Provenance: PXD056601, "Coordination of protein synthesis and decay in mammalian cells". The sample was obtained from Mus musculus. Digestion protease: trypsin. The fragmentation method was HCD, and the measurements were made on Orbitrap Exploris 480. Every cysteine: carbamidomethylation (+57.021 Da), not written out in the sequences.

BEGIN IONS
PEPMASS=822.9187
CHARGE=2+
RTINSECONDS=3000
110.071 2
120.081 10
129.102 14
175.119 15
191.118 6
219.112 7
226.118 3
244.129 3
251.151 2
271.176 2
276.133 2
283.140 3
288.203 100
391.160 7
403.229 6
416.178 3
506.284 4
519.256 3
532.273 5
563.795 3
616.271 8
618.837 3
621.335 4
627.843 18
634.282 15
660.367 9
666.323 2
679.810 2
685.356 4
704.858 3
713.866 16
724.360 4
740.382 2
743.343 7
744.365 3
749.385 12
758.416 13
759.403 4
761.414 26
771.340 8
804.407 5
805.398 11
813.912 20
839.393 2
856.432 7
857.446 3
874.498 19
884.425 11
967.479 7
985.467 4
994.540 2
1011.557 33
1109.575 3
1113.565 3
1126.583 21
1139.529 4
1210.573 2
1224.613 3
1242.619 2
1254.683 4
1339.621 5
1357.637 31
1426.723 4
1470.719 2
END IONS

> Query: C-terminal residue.
Arginine (R).

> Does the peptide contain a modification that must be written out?
No, there is none to report.

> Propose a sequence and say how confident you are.
FAGDKDHLTKEDLR (99%)

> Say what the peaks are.
110.071 (imm(H)), 120.081 (imm(F)), 175.119 (y1), 191.118 (a2), 219.112 (b2), 244.129 (DK internal), 251.151 (HL internal), 271.176 (y2-NH3), 276.133 (b3), 288.203 (y2), 391.160 (b4), 403.229 (y3), 416.178 (GDKD internal), 506.284 (y8²⁺), 519.256 (b5), 532.273 (y4), 563.795 (y9²⁺), 616.271 (b6-H2O), 618.837 (y10-H2O²⁺), 627.843 (y10²⁺), 634.282 (b6), 660.367 (y5), 685.356 (y11²⁺), 704.858 (y12-H2O²⁺), 713.866 (y12²⁺), 740.382 (y13-H2O²⁺), 743.343 (a7), 749.385 (y13²⁺), 761.414 (y6), 771.340 (b7), 813.912 (precursor-H2O²⁺), 856.432 (a8), 874.498 (y7), 884.425 (b8), 985.467 (b9), 1011.557 (y8), 1113.565 (b10), 1126.583 (y9), 1242.619 (b11), 1254.683 (y10), 1339.621 (b12-H2O), 1357.637 (b12), 1426.723 (y12), 1470.719 (b13)